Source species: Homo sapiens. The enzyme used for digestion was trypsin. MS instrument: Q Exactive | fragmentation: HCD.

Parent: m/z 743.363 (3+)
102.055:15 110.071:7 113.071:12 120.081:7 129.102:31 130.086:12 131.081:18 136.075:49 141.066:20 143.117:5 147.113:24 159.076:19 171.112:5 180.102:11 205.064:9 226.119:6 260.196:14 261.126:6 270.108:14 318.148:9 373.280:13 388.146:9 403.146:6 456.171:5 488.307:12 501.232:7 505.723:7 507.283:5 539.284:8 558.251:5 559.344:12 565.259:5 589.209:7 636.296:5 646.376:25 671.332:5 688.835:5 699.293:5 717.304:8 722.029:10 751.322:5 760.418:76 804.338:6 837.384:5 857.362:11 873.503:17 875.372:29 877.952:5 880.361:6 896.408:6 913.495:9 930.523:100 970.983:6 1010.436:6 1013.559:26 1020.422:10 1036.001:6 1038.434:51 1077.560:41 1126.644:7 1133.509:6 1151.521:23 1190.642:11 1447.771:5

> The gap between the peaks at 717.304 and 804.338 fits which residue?
With a residue mass of 87.032, serine (S) matches the gap of 87.034.

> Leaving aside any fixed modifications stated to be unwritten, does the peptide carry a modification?
Yes. To report: oxidation on M12.

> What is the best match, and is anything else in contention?
GTEDADKSAYLM[Oxidation]GLNSADLLK
Match probability: 0.99

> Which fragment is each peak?
imm(E) = 102.055; y1-H2O = 129.102; y1-NH3 = 130.086; a2 = 131.081; imm(Y) = 136.075; b2-H2O = 141.066; int. GL-CO = 143.117; y1 = 147.113; b2 = 159.076; int. GL = 171.112; int. M[Oxidation]G = 205.064; y2 = 260.196; int. LM[Oxidation] = 261.126; b3-H2O = 270.108; int. LM[Oxidation]G = 318.148; y3 = 373.280; int. NSAD = 388.146; b4 = 403.146; b5-H2O = 456.171; y4 = 488.307; y10-CH4SO 2+ = 507.283; y10 2+ = 539.284; y5 = 559.344; b6 = 589.209; y6 = 646.376; b7-H2O = 699.293; b7 = 717.304; p-CH4SO 3+ = 722.029; y7 = 760.418; b8 = 804.338; b9-H2O = 857.362; y8 = 873.503; b9 = 875.372; y16 2+ = 877.952; y9-NH3 = 913.495; y9 = 930.523; y18 2+ = 970.983; a10 = 1010.436; y10-CH4SO = 1013.559; b10-H2O = 1020.422; b10 = 1038.434; y10 = 1077.560; y11-CH4SO = 1126.644; b11-H2O = 1133.509; b11 = 1151.521; y11 = 1190.642; y14-CH4SO = 1447.771

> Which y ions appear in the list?
y1, y2, y3, y4, y5, y6, y7, y8, y9, y10, y11, y16 and y18.